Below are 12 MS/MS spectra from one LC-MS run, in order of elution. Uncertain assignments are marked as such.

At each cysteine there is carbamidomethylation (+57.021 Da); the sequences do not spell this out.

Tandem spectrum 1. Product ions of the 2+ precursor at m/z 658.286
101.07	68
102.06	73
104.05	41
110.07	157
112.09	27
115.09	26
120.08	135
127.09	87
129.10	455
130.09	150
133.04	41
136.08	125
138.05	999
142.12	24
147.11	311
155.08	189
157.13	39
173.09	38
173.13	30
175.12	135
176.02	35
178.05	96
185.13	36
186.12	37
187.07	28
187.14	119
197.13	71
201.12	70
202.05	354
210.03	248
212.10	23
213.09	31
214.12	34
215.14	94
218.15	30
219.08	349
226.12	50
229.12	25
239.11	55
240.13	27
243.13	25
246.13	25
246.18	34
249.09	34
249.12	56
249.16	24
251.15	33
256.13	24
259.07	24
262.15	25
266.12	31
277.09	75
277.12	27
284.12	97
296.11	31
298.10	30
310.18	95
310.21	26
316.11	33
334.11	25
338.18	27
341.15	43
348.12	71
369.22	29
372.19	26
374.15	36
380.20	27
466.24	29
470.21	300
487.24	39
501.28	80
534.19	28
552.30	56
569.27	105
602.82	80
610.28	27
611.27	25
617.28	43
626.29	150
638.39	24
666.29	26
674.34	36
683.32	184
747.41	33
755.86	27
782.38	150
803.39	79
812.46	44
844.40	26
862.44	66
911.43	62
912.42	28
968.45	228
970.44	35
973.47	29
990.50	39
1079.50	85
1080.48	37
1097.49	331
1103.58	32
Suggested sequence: AM[Oxidation]EGEVNVCYK (prob. 99%)
Modifications: oxidation on M2 | Formula: C54H86N14O20S2 | Calculated mass: 1314.5584 Da | Bond coverage: 9 of 10 | Protein: THO complex subunit 5 (THOC5, Q13769) | Measured neutral mass: 1314.557 Da
Peak annotations: y1-H2O 129.10, b2 219.08, y9 1097.49, y1 147.11, y3 470.21, y8 968.45, b2-CH4SO 155.08, y5 683.32, y6 782.38, y1-NH3 130.09, precursor-CH4SO(2+) 626.29, Imm-Y 136.08, y4 569.27, b3-CH4SO 284.12, y2 310.18, Imm-E 102.06, b3 348.12, y7 911.43, b4-CH4SO 341.15, Imm-C(cam) 133.04, Imm-M 104.05, NVC internal 374.15, EGE internal 316.11, EGE-H2O internal 298.10, b5 534.19, y5-NH3 666.29, M[Oxidation]EG internal 334.11

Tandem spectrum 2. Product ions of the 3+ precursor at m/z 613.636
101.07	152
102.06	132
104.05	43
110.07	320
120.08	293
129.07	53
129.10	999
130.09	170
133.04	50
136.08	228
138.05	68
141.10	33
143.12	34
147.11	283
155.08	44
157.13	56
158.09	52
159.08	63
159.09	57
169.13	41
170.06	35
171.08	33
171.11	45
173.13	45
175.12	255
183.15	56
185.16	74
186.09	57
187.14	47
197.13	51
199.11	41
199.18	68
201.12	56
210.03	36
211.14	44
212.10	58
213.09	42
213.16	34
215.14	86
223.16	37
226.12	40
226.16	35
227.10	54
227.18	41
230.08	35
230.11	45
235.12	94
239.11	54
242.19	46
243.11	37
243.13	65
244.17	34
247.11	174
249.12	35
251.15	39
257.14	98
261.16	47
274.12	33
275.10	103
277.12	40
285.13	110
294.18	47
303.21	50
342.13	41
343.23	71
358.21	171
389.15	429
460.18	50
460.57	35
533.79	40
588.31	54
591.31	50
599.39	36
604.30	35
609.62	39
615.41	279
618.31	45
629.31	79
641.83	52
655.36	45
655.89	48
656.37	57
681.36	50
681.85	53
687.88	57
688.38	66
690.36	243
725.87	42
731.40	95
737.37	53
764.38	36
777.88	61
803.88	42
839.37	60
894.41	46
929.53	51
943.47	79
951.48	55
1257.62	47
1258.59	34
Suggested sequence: [Gln->pyro-Glu]-QYNAPTDHGLCIKPNK (prob. 99%)
Modifications: cyclisation to pyroglutamate on the N-terminus | Formula: C80H123N23O25S | Calculated mass: 1837.8781 Da | Bond coverage: 11 of 15 | Protein: Growth factor receptor-bound protein 10 (GRB10, Q13322) | Measured neutral mass: 1837.886 Da
Peak annotations: y1-H2O 129.10, b3 389.15, Imm-H 110.07, y1 147.11, y12(2+) 690.36, Imm-Y 136.08, a2 247.11, y3 358.21, y1-NH3 130.09, Imm-Q 101.07, b2 275.10, y12-NH3(2+) 681.85, y11(2+) 641.83, y8 929.53, Imm-C(cam) 133.04, b4 460.18, y10(2+) 591.31, y12-H2O(2+) 681.36, y2 261.16, y13(2+) 725.87, y9(2+) 533.79, y5 599.39

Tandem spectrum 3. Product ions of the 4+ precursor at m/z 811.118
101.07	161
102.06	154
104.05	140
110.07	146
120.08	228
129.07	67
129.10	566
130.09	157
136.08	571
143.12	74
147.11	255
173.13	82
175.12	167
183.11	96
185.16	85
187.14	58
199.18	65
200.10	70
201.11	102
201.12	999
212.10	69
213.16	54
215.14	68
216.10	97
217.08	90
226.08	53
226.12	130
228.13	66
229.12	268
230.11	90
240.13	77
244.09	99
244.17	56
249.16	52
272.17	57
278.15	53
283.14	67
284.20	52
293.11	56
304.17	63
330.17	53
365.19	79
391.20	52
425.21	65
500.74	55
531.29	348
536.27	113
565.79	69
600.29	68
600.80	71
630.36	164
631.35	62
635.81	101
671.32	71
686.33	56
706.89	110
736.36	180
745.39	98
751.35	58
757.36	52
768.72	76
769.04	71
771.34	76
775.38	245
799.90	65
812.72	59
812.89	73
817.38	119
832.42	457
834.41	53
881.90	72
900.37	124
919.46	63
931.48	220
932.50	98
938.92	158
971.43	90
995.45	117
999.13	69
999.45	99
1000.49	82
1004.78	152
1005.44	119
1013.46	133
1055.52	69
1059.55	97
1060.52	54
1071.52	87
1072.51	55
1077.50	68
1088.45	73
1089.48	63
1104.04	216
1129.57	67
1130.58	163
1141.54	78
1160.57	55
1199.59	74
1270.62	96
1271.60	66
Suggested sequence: DLTDEEKQEYLNEYEAEKIEYNESMK picked at isotope +1 (prob. 90%)
Modifications: none | Formula: C139H210N32O55S | Calculated mass: 3239.4340 Da | Bond coverage: 15 of 25 | Protein: SWI/SNF-related matrix-associated actin-dependent regulator of chromatin subfamily E member 1 (SMARCE1, Q969G3) | Measured neutral mass: 3240.443 Da (M+1 peak)
Peak annotations: a2 201.12, Imm-Y 136.08, y1-H2O 129.10, b2 229.12, y1 147.11, Imm-Q 101.07, y15(2+) 938.92, y1-NH3 130.09, Imm-E 102.06, y24(3+) 1004.78, Imm-M 104.05, y8 1013.46, y7 900.37, y13(2+) 817.38, y16(2+) 995.45, y10(2+) 635.81, y10 1270.62, y3 365.19, y9 1141.54, y6 771.34, y14(2+) 881.90, y11(2+) 671.32, y2 278.15, b3 330.17, YLN internal 391.20

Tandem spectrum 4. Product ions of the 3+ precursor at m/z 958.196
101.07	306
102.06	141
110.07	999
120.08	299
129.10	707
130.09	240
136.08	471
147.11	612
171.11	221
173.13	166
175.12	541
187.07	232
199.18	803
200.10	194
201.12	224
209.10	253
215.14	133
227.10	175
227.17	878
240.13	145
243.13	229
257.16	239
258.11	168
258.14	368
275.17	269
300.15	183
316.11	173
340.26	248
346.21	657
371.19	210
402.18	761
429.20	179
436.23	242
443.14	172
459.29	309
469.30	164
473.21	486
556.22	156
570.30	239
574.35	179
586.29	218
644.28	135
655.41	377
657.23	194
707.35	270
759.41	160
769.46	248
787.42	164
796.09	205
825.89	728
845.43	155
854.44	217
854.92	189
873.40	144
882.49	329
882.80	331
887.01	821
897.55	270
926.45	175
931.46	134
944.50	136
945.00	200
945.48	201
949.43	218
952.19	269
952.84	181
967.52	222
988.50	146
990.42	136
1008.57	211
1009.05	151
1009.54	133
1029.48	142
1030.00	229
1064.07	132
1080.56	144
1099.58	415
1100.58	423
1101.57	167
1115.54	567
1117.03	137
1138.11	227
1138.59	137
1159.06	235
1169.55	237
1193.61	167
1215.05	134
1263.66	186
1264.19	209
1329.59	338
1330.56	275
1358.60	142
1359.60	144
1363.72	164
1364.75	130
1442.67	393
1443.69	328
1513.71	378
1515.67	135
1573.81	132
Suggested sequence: LILEQMQKDPQALSEHLKNPVIAQK picked at isotope +1 (prob. 75%) / LILEQ[Deamidated]MQKDPQALSEHLKNPVIAQK (prob. 10%)
Protein: Stress-induced-phosphoprotein 1 (STIP1, P31948) | Measured neutral mass: 2871.566 Da (M+1 peak)
Peak annotations (best match): Imm-H 110.07, b2 227.17, y16(2+) 887.01, a2 199.18, y1-H2O 129.10, y3 346.21, y1 147.11, b19-NH3(2+) 1100.58, b9 1099.58, y6 655.41, y2-NH3 258.14, y4 459.29, Imm-Q 101.07, y8 897.55, y2 275.17, precursor-NH3(3+) 952.19, y7 769.46, b3 340.26, y1-NH3 130.09, y2-H2O 257.16, y20(2+) 1138.11, b8-NH3 967.52, b15-NH3(2+) 854.44, y18(2+) 1008.57, LEQ internal 371.19, y10(2+) 574.35, b4 469.30, Imm-E 102.06, y19-NH3(2+) 1064.07
Probably co-isolated: IGEEQSPEDAEDGPPELLFIHGGHTAK [z=3] - b2 171.11, b3 300.15, b4 429.20, y6 570.30, b6 644.28, y7 707.35

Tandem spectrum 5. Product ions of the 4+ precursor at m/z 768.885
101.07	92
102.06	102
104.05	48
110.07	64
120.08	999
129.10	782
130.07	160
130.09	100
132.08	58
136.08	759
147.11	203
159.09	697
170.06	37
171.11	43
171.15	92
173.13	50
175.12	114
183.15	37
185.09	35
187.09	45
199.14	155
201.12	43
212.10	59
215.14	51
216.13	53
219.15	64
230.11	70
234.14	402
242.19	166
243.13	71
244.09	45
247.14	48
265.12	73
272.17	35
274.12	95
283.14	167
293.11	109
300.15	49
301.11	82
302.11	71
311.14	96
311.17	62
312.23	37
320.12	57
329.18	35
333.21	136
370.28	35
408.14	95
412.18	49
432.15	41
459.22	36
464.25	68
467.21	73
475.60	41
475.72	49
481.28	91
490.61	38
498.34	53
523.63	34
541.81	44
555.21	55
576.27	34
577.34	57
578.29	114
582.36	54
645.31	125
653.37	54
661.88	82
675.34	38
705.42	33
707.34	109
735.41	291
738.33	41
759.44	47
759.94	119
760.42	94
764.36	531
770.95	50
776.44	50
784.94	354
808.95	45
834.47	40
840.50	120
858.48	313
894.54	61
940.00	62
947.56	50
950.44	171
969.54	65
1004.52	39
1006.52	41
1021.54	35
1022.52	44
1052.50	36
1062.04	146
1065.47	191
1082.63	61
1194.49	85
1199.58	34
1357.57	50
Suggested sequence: LKKPDQAIKGDQFVFYEDWGENMVSK (prob. 99%)
Modifications: none | Formula: C140H210N34O42S | Calculated mass: 3071.5063 Da | Bond coverage: 18 of 25 | Protein: Acylamino-acid-releasing enzyme (APEH, P13798) | Measured neutral mass: 3071.511 Da
Peak annotations: Imm-F 120.08, y1-H2O 129.10, Imm-Y 136.08, Imm-W 159.09, y7 764.36, y2 234.14, b14(2+) 784.94, b15(2+) 858.48, b13(2+) 735.41, y1 147.11, y9 1065.47, y8 950.44, FY-CO internal 283.14, b2 242.19, b18(2+) 1062.04, y3 333.21, y5 578.29, y6 707.34, YE internal 293.11, Imm-E 102.06, y1-NH3 130.09, FY internal 311.14, YED internal 408.14, DW-CO internal 274.12, Imm-Q 101.07, b12(2+) 661.88, GDQ internal 301.11, YE-CO internal 265.12, y8-NH3(2+) 467.21, DW internal 302.11, y4 464.25, FV-CO internal 219.15, b16(2+) 940.00, b8 894.54, FYED internal 555.21, b12-NH3(2+) 653.37, b5 582.36, y2-H2O 216.13, y11 1357.57, b14-NH3(2+) 776.44, y8(2+) 475.72, PDQA internal 412.18, Imm-M 104.05, FV internal 247.14, DQ internal 244.09, b17(2+) 1004.52, b13(3+) 490.61, b3 370.28, b14(3+) 523.63

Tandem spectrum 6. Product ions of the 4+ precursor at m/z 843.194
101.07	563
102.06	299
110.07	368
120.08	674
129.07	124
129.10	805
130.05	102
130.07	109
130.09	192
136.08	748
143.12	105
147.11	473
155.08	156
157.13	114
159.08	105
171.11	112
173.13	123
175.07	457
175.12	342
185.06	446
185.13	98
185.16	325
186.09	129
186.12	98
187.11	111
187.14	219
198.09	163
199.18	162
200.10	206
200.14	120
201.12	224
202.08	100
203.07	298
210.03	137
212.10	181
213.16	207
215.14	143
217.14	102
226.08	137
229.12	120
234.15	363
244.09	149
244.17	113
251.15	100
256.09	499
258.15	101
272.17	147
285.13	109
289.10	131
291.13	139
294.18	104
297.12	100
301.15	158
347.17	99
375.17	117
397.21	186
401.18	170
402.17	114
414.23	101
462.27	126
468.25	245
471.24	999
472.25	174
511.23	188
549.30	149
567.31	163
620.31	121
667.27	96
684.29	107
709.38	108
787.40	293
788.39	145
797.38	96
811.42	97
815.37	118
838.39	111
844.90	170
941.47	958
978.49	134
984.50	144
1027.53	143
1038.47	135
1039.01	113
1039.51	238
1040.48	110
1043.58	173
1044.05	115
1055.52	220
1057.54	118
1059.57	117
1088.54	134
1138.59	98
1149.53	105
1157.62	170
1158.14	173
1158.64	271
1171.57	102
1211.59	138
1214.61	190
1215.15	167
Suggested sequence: DSAQNSVIIVDKNGRLVYLVENPGGYVAYSK picked at isotope +1 (prob. 80%) / DSAQNSVIIVDKN[Deamidated]GRLVYLVENPGGYVAYSK (prob. 10%)
Protein: Transferrin receptor protein 1 (TFRC, P02786) | Measured neutral mass: 3368.747 Da (M+1 peak)
Peak annotations (best match): y9(2+) 471.24, y9 941.47, y1-H2O 129.10, Imm-Y 136.08, Imm-Q 101.07, b3-H2O 256.09, y1 147.11, a2 175.07, b2-H2O 185.06, y2 234.15, Imm-E 102.06, b2 203.07, y7 787.40, y4 468.25, y10 1055.52, y1-NH3 130.09, y3 397.21, PGG internal 212.10, b19(2+) 1043.58, SAQN internal 401.18, b21(2+) 1157.62, y5 567.31, NSV internal 301.15, y5-H2O 549.30, PGGY internal 375.17, b4 402.17, b7-H2O 684.29, NSVI internal 414.23, b8-H2O 797.38

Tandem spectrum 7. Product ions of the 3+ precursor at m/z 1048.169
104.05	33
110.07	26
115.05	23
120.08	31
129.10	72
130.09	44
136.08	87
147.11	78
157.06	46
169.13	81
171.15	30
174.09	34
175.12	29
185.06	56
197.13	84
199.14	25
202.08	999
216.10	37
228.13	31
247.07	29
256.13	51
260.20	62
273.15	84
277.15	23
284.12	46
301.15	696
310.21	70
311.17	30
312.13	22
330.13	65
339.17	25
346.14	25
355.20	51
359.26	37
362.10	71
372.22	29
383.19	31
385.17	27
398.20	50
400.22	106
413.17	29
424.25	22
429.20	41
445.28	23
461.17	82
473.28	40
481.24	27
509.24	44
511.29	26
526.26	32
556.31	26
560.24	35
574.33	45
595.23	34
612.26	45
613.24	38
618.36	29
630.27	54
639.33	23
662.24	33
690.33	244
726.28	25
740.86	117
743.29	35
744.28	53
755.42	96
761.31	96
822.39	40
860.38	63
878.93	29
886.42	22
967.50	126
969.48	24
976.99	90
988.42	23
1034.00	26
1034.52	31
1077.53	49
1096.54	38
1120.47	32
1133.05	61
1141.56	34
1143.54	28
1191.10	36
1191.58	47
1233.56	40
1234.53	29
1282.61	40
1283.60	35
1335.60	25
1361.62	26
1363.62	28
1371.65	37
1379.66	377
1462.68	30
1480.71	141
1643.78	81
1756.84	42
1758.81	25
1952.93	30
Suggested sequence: SNVVDDMVQSNPVLYTPGEEPDHCVVIK picked at isotope +1 (prob. 90%)
Modifications: only the fixed ones | Formula: C135H213N35O47S2 | Calculated mass: 3140.4795 Da | Bond coverage: 21 of 27 | Protein: Inositol-3-phosphate synthase 1 (ISYNA1, Q9NPH2) | Measured neutral mass: 3141.485 Da (M+1 peak)
Peak annotations: b2 202.08, b3 301.15, y12 1379.66, y12(2+) 690.33, y13 1480.71, y8 967.50, y13(2+) 740.86, b4 400.22, y6 755.42, b7 761.31, y17(2+) 976.99, Imm-Y 136.08, a3 273.15, PV internal 197.13, VDDM internal 461.17, y14 1643.78, PV-CO internal 169.13, y1 147.11, y1-H2O 129.10, DDM internal 362.10, PVL internal 310.21, b8 860.38, y2 260.20, y20-NH3(2+) 1133.05, b2-NH3 185.06, b6 630.27, b7-NH3 744.28, TPG internal 256.13, SNPV internal 398.20, y19(2+) 1077.53, b3-NH3 284.12, b6-H2O 612.26, PVLYT internal 574.33, y1-NH3 130.09, y15 1756.84, VVDD internal 429.20, y14(2+) 822.39, PVLY internal 473.28, y11 1282.61, y9 1096.54, b6-NH3 613.24, QS internal 216.10, y3 359.26, y24(2+) 1371.65, y21(2+) 1191.10, b7-H2O 743.29, y20(2+) 1141.56, a2 174.09, Imm-M 104.05, b4-NH3 383.19, VQ internal 228.13, NPV internal 311.17, VV-CO internal 171.15, y5 618.36, a4 372.22, DM internal 247.07, PGEE internal 413.17, y15(2+) 878.93, TPGE internal 385.17, Imm-H 110.07, y18(2+) 1034.00, VV internal 199.14, DMV internal 346.14, LY internal 277.15, NPVL internal 424.25

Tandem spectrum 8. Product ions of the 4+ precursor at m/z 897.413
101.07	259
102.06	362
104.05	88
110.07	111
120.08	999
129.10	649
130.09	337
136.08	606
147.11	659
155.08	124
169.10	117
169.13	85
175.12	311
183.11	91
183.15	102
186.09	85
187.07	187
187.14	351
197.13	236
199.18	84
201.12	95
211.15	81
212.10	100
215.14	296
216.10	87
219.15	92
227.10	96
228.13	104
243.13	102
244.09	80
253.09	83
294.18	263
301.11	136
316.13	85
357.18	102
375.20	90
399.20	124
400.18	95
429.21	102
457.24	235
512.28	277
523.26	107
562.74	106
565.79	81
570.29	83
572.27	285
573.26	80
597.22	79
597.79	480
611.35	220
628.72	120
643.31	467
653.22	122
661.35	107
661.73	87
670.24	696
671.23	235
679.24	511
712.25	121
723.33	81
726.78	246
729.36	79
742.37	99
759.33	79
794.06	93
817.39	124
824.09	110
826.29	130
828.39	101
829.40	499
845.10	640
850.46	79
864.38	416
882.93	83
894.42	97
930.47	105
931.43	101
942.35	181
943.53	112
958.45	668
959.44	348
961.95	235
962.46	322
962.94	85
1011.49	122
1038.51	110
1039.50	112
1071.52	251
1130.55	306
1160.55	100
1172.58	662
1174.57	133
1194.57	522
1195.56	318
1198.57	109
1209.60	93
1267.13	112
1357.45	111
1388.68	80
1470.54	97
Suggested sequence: HDSEQDNSDNNTIFVQGLGENVTIESVADYFK picked at isotope +1 (prob. 85%)
Modifications: none | Formula: C153H229N41O59 | Calculated mass: 3584.6179 Da | Bond coverage: 17 of 31 | Protein: RNA-binding protein FUS (FUS, P35637) | Measured neutral mass: 3585.623 Da (M+1 peak)
Peak annotations: Imm-F 120.08, b12-H2O(2+) 670.24, y8 958.45, y10 1172.58, y1 147.11, y1-H2O 129.10, Imm-Y 136.08, b12(2+) 679.24, y7 829.40, y5 643.31, Imm-E 102.06, y1-NH3 130.09, y4 572.27, y2 294.18, Imm-Q 101.07, y9 1071.52, b13-H2O(2+) 726.78, y3 457.24, GEN internal 301.11, b7 826.29, b6 712.25, b11(2+) 628.72, Imm-H 110.07, GLG internal 228.13, GLGE internal 357.18, y6 742.37, b13 1470.54, GENV internal 400.18, FVQ internal 375.20, b2 253.09, b5 597.22

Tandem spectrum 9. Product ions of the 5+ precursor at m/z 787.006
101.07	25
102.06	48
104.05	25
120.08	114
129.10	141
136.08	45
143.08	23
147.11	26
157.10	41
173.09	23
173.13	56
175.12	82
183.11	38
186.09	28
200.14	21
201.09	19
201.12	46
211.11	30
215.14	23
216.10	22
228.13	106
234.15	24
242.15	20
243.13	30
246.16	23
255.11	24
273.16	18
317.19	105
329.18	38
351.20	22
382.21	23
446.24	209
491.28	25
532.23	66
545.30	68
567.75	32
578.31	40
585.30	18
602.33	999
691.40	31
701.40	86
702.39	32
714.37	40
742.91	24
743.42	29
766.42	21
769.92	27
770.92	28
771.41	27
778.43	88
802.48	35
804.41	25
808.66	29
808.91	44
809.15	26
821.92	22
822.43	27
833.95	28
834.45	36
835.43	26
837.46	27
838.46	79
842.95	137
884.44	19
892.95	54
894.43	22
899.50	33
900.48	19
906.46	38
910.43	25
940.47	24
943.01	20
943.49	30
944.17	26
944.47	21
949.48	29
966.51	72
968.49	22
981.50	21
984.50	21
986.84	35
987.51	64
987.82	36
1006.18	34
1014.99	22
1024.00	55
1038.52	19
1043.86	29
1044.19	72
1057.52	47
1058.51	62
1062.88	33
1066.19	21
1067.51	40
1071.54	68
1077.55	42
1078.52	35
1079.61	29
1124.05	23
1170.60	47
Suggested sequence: LNTAEDAKDVIKEIEDFDSLEALRLEGNTVGVEAAR (prob. 99%)
Modifications: none | Formula: C168H276N46O62 | Calculated mass: 3929.9858 Da | Bond coverage: 22 of 35 | Protein: Ran GTPase-activating protein 1 (RANGAP1, P46060) | Measured neutral mass: 3929.994 Da
Peak annotations: y6 602.33, y4 446.24, VG-CO internal 129.10, y16(2+) 842.95, Imm-F 120.08, b2 228.13, y3 317.19, y15(2+) 778.43, y7 701.40, y1 175.12, b28(3+) isotope 1044.19, y5 545.30, b19-H2O(2+) 1058.51, SL-CO internal 173.13, b18(2+) 1024.00, b16(2+) 892.95, Imm-E 102.06, b11 1170.60, b10 1057.52, SL internal 201.12, b29(3+) 1077.55, VG internal 157.10, b13(2+) 714.37, b19(2+) 1067.51, SL-H2O internal 183.11, b3 329.18, y16-NH3(2+) 834.45, b26(3+) 986.84, y17(2+) 899.50, EI internal 243.13, b2-NH3 211.11, b28(3+) 1043.86, b14(2+) 770.92, y16-H2O(2+) 833.95, y15-NH3(2+) 769.92, b15(2+) 835.43, y14(2+) 742.91, TA internal 173.09, AA internal 143.08, y2 246.16, b4-H2O 382.21, EI-CO internal 215.14, b20(2+) 1124.05, NT internal 216.10, b18-H2O(2+) 1014.99, y7(2+) 351.20, a2 200.14, y18(2+) 943.01, b16-NH3(2+) 884.44, AE internal 201.09, y6-NH3 585.30, y5(2+) 273.16

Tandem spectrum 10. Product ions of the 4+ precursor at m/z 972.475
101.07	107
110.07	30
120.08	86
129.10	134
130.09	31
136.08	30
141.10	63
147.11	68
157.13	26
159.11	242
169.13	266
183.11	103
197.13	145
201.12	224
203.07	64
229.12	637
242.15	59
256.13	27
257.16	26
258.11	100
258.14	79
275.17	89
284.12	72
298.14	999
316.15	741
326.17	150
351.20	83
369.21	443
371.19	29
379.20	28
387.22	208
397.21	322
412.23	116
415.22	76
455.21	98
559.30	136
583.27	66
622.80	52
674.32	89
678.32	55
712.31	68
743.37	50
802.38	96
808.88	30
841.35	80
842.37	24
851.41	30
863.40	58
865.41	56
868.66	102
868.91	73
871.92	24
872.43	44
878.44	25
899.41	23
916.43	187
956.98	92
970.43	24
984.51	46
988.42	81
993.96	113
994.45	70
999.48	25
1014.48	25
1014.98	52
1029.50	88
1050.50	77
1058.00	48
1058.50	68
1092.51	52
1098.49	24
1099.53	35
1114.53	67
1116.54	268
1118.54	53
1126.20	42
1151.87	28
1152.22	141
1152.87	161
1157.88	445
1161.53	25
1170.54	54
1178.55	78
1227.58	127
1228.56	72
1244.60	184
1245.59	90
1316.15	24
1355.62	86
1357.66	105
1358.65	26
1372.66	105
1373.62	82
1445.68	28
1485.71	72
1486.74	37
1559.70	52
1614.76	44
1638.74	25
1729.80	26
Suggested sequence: LDSVPVEEQEEFKQLSDGIQELQQSLNQDFHQK picked at isotope +1 (prob. 80%) / LDSVPVEEQ[Deamidated]EEFKQLSDGIQELQQSLNQDFHQK (prob. 5%)
Protein: Kinetochore protein Nuf2 (NUF2, Q9BZD4) | Measured neutral mass: 3885.871 Da (M+1 peak)
Peak annotations (best match): b3-H2O 298.14, b3 316.15, b2 229.12, y29(3+) 1157.88, b4-H2O 397.21, y9 1116.54, VP-CO internal 169.13, a2 201.12, a4 387.22, y7 916.43, y10 1244.60, PVE internal 326.17, VP internal 197.13, y4 559.30, y1-H2O 129.10, y10-NH3 1227.58, y3 412.23, Imm-Q 101.07, y11 1372.66, EQ internal 258.11, PVEE internal 455.21, y6 802.38, y16(2+) 956.98, y5 674.32, y2 275.17, y8 1029.50, y11-NH3 1355.62, Imm-F 120.08, y2-NH3 258.14, b4 415.22, b26(2+) 1485.71, y1 147.11, y18(2+) isotope 1058.50, PVEEQE internal 712.31, PVEEQ internal 583.27, DS internal 203.07, QL internal 242.15, y14-NH3(2+) 863.40, y11-NH3(2+) 678.32, y10(2+) 622.80, y27(3+) 1092.51, y17(2+) isotope 1014.98, y12(2+) 743.37, y18(2+) 1058.00, y13 1614.76, y14(2+) isotope 872.43, y9-NH3 1099.53, y1-NH3 130.09, Imm-H 110.07, b8-H2O 851.41, IQE internal 371.19, y2-H2O 257.16, y17(2+) 1014.48, y22(2+) 1316.15, y14(2+) 871.92, y7-NH3 899.41

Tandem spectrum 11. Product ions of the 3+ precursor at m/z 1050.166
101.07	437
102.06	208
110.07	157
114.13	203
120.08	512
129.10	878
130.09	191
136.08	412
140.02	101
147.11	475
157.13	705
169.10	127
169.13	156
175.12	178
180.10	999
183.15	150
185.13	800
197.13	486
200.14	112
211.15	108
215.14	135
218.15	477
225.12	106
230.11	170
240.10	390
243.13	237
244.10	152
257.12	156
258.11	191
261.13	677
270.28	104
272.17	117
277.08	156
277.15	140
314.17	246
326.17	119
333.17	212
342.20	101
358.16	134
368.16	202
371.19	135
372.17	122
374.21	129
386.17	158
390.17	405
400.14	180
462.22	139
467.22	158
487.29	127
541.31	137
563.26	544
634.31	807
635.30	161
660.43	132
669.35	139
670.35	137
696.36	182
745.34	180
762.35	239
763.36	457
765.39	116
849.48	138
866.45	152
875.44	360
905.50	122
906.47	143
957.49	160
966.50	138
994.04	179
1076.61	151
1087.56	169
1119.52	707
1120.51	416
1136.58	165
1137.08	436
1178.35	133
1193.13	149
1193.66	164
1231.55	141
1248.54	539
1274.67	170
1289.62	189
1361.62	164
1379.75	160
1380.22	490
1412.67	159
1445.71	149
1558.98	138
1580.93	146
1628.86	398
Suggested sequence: ALEQQVEEMKTQLEELEDELQATEDAK picked at isotope +1 (prob. 35%) / ALEQ[Deamidated]QVEEMKTQLEELEDELQATEDAK (prob. 20%) / ALEQQ[Deamidated]VEEMKTQLEELEDELQATEDAK (prob. 20%) / ALEQQVEEMKTQ[Deamidated]LEELEDELQATEDAK (prob. 15%)
Protein: Myosin-9 (MYH9, P35579) | Measured neutral mass: 3147.476 Da (M+1 peak)
Peak annotations (best match): y1-H2O 129.10, y6 634.31, b2 185.13, y10 1119.52, a2 157.13, y5 563.26, y11 1248.54, y2 218.15, y1 147.11, y7 isotope 763.36, Imm-Q 101.07, y8 875.44, b3 314.17, y7 762.35, y3 333.17, Imm-E 102.06, EQQ-H2O internal 368.16, y1-NH3 130.09, y22(2+) 1289.62, y7-NH3 745.34, y12 1361.62, b11-H2O(2+) 635.30, EQQ internal 386.17, y11-NH3 1231.55, y4 462.22, b6 669.35, LEQ internal 371.19, LEE internal 372.17, y2-H2O 200.14

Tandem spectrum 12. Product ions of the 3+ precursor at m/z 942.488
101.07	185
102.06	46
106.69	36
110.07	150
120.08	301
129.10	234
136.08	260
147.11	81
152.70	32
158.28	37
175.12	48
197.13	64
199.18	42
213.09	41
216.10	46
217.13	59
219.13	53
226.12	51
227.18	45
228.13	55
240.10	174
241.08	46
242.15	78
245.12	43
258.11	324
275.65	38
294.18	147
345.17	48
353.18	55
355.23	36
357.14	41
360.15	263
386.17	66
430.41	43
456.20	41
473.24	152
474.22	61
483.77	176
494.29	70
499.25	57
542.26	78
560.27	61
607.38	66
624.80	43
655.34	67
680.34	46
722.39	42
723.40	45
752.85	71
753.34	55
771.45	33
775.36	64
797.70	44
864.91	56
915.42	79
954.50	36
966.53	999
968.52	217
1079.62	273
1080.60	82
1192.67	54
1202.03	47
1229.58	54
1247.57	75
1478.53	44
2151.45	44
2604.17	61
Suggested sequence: VSGTEGPFGTSNIQEQLLPFDLSIFK picked at isotope +1 (prob. 90%)
Modifications: none | Formula: C129H198N30O41 | Calculated mass: 2823.4331 Da | Bond coverage: 10 of 25 | Protein: Nischarin (NISCH, Q9Y2I1) | Measured neutral mass: 2824.442 Da (M+1 peak)
Peak annotations: y8 966.53, Imm-F 120.08, y9 1079.62, PFD internal 360.15, y1-H2O 129.10, Imm-Q 101.07, y8(2+) 483.77, LPFD internal 473.24, y2 294.18, y1 147.11, b10-H2O 915.42, b13 1247.57, y4 494.29, y5 607.38, QEQ internal 386.17, b8 775.36, b5 474.22, PFDLS internal 560.27, IQEQ internal 499.25, b13-H2O 1229.58, b3-H2O 226.12, b4 345.17, Imm-E 102.06, b5-H2O 456.20, QLL internal 355.23

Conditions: Sample source (organism): Homo sapiens. Recorded for this sample: strain: primary erythroid progenitor (CFU-E) cells; material: whole cell lysate; clinical group: healthy donor; treatment: unstimulated, growth factor deprived; method: label-free LC-MS/MS, Q Exactive. Enzyme: trypsin. Ion dissociation was performed by HCD.